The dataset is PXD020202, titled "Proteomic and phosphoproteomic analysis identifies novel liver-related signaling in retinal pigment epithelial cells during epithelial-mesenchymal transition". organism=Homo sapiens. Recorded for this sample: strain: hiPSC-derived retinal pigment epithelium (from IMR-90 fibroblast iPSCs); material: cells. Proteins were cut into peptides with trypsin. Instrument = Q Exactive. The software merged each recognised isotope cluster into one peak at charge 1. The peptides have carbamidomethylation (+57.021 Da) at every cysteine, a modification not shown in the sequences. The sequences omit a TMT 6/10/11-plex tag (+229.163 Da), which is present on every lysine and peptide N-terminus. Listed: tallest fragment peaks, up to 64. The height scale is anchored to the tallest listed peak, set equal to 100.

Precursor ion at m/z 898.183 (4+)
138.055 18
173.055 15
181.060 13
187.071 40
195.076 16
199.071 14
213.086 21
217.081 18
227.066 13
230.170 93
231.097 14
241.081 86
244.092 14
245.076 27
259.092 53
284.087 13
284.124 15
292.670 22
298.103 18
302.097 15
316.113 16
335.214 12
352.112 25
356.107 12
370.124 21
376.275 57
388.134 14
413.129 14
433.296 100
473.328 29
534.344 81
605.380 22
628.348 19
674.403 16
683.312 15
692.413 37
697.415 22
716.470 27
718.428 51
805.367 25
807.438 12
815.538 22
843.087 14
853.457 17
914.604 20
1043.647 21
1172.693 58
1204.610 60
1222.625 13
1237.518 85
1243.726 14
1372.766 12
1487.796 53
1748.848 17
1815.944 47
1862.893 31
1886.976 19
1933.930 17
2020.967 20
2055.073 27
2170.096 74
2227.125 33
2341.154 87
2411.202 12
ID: RES[+79.9663]LTSFGN[+0.9840]GPLSAGGPGKPGGGGGGSGSSSMSR
Confidence in the match: low
What each peak is:
138.055 18 ?
173.055 15 ?
181.060 13 ?
187.071 40 ?
195.076 16 ?
199.071 14 ?
213.086 21 ?
217.081 18 ?
227.066 13 ?
230.170 93 intact tag
231.097 14 ?
241.081 86 ?
244.092 14 ?
245.076 27 ?
259.092 53 ?
284.087 13 ?
284.124 15 ?
292.670 22 b3-H3PO4(2+)
298.103 18 ?
302.097 15 ?
316.113 16 ?
335.214 12 ?
352.112 25 ?
356.107 12 ?
370.124 21 ?
376.275 57 ?
388.134 14 ?
413.129 14 ?
433.296 100 ?
473.328 29 ?
534.344 81 ?
605.380 22 ?
628.348 19 ?
674.403 16 ?
683.312 15 ?
692.413 37 ?
697.415 22 b4-H3PO4
716.470 27 ?
718.428 51 ?
805.367 25 ?
807.438 12 ?
815.538 22 ?
843.087 14 ?
853.457 17 ?
914.604 20 ?
1043.647 21 ?
1172.693 58 ?
1204.610 60 b9-H3PO4
1222.625 13 ?
1237.518 85 y15
1243.726 14 ?
1372.766 12 ?
1487.796 53 ?
1748.848 17 y18
1815.944 47 ?
1862.893 31 y20
1886.976 19 ?
1933.930 17 y21
2020.967 20 y22
2055.073 27 ?
2170.096 74 ?
2227.125 33 ?
2341.154 87 ?
2411.202 12 ?